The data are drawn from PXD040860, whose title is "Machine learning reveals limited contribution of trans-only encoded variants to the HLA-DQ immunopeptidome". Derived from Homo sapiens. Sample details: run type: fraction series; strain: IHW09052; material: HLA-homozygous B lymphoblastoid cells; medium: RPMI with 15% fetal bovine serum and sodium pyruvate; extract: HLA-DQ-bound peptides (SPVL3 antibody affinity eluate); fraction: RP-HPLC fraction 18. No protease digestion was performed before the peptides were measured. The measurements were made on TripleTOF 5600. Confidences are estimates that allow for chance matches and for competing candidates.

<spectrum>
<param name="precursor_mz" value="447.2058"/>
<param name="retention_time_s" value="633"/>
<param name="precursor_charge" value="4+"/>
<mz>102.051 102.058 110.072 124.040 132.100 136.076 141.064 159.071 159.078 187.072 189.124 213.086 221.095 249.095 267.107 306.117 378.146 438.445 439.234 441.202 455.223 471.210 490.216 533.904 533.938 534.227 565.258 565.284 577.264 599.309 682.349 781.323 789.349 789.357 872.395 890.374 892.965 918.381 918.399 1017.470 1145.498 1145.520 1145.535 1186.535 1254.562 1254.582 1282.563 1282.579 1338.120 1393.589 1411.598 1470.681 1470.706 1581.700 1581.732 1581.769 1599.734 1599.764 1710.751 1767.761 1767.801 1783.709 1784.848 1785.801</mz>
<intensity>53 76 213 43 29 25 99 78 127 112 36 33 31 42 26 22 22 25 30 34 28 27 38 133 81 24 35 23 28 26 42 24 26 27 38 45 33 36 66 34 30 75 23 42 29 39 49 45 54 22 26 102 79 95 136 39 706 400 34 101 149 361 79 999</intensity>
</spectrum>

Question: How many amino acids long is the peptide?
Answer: Length: 15 residues.

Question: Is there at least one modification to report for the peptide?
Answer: No, there is none to report.

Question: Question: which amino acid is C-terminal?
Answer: Leucine or isoleucine, L/I.

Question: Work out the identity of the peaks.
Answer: 1785.801 is p+; 1599.734 is y13+; 110.072 is imm H; 1581.732 is y13-H2O+; 533.904 is y13+++; 159.078 is a2+; 187.072 is b2+; 1470.681 is y12+; 682.349 is y6+; 1186.535 is y10+; 490.216 is b12+++; 189.124 is y2+; 1710.751 is y14-H2O+; 132.100 is y1+; 455.223 is y4+; 577.264 is internal EQRY; 136.076 is imm Y; 565.284 is y5-H2O+

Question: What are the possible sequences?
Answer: GEEQRYTCHVQHEGL - almost certain, 99%

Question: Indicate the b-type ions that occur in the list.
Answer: b2 and b12.